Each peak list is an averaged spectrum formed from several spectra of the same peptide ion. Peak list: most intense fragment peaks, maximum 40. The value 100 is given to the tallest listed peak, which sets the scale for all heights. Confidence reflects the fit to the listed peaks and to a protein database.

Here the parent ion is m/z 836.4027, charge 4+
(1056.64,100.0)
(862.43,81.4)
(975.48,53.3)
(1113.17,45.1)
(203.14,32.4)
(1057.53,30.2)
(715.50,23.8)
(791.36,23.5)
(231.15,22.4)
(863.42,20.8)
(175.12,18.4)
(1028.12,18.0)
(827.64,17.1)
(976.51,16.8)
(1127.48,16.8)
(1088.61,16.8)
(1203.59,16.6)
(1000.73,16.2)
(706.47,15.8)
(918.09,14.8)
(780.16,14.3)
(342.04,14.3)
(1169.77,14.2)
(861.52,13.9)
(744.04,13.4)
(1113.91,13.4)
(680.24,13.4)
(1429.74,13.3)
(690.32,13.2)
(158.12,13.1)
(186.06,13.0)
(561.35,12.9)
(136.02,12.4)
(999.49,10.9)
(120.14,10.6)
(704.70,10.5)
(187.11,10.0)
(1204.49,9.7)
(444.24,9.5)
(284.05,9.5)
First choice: MVLSGEGSDELLGGYLYFHFAPNKEEFHR
Match confidence: 0.99
Modified residues: none
Explained intensity: 49%
Residues whose order the peaks leave open: M1-V2, S4-E10, L16-F18, H19-F20, A21-H28
Ion assignments:
1056.64  y8 or y17++
1113.17  y18++
203.14  a2
231.15  b2
175.12  y1
1028.12  y16++
1127.48  y9
1203.59  a12
1000.73  y26+++
706.47  y11++
918.09  y14++
780.16  y12++ or y19+++
1169.77  y19++
861.52  y13++ or y21+++
158.12  y1-NH3
136.02  imm(Y)
999.49  y15++
120.14  imm(F)
704.70  y17+++

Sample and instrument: The biological source of the sample is Zea mays. Ion dissociation was performed by HCD. Fragment masses are of low resolution, good to about 0.5 m/z.